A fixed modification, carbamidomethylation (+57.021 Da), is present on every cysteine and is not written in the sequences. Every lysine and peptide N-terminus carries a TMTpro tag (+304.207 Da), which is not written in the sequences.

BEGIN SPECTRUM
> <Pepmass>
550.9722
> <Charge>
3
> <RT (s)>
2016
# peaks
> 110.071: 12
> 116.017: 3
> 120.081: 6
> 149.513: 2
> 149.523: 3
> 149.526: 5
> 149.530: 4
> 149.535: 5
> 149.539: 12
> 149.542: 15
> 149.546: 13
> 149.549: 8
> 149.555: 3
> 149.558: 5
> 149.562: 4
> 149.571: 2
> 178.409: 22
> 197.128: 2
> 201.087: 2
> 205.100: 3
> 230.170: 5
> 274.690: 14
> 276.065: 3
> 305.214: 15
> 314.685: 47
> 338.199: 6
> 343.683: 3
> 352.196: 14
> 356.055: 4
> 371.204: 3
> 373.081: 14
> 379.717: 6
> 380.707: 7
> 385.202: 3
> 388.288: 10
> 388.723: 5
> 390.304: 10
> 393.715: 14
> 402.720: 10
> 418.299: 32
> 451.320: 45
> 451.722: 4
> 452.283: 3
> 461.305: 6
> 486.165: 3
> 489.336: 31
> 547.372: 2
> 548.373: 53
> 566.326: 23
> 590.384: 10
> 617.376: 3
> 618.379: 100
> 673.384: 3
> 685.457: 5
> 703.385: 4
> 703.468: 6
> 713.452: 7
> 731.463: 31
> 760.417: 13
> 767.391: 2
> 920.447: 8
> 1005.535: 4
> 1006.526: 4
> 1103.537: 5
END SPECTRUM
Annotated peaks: {"451.320": "y1+ +K", "548.373": "y2+ +P", "274.690": "y2++", "760.417": "y4+ +DD[Dehydrated]", "920.447": "y5+ +C", "418.299": "b1+ +I", "489.336": "b2+ +A", "618.379": "b3+ +E", "731.463": "b4+ +L", "1006.526": "b6+ +CD", "1103.537": "b7+ +D[Dehydrated]", "314.685": "y3-NH3++", "451.722": "y5-H2O++", "713.452": "b4-H2O+", "390.304": "a1+", "590.384": "a3+", "703.468": "a4+", "201.087": "int. AE", "276.065": "int. CD", "373.081": "int. CDD[Dehydrated]", "486.165": "int. LCDD[Dehydrated]", "305.214": "tag ion"}
Putative peptide: IAELCDD[Dehydrated]PK - 75%; else IAELCD[Dehydrated]DPK - 15%
Positional isomers that this scan does not fully resolve.

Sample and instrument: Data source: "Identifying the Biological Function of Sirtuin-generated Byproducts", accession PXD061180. Sample species: Homo sapiens. Sample details: strain: HCT116; material: cell lysate; extract: soluble fraction after 48-58 °C heat gradient; multiplexed treatments: water control, O-acetyl-ADP-ribose, ADP-ribose, nicotinamide, NAD, AMP (1 mM each). Digest: trypsin. Which instrument and fragmentation? Orbitrap Fusion Lumos and HCD.